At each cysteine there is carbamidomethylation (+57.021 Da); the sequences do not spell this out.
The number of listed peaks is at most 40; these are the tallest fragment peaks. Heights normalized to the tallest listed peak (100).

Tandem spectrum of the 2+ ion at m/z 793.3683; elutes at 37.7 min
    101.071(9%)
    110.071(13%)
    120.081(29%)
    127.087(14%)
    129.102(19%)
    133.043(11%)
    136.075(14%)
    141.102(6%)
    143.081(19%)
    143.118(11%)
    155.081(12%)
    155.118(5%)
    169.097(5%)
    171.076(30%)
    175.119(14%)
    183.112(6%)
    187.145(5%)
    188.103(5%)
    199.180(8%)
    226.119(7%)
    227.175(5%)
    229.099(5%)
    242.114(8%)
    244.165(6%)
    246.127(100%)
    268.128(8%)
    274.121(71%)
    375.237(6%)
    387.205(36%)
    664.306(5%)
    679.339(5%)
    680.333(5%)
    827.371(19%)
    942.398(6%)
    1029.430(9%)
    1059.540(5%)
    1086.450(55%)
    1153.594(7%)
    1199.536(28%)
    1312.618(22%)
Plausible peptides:
1) CILLGSDYCESIR (very high)
Chemical formula: C66H108N18O23S2; Error: -3.5 ppm; Measured neutral mass: 1584.722 Da; Residues whose order the peaks leave open: C1-I2, C9-E10, S11-I12
Peak labels: 246.127: a(2)+, 274.121: b(2)+, 1086.450: y(9)+, 387.205: b(3)+, 1199.536: y(10)+, 1312.618: y(11)+, 827.371: y(6)+, 175.119: y(1)+, 136.075: Imm-Y, 133.043: a(1)+, 1029.430: y(8)+, 199.180: int IL-CO, 942.398: y(7)+, 375.237: y(3)+, 664.306: y(5)+, 227.175: int IL

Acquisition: The sample was sourced from Homo sapiens. The sample: run type: fraction series; strain: MHCC97H; material: cells; health: hepatocellular carcinoma; method: Q Exactive, data-dependent LC-MS/MS. Fragmentation type: HCD.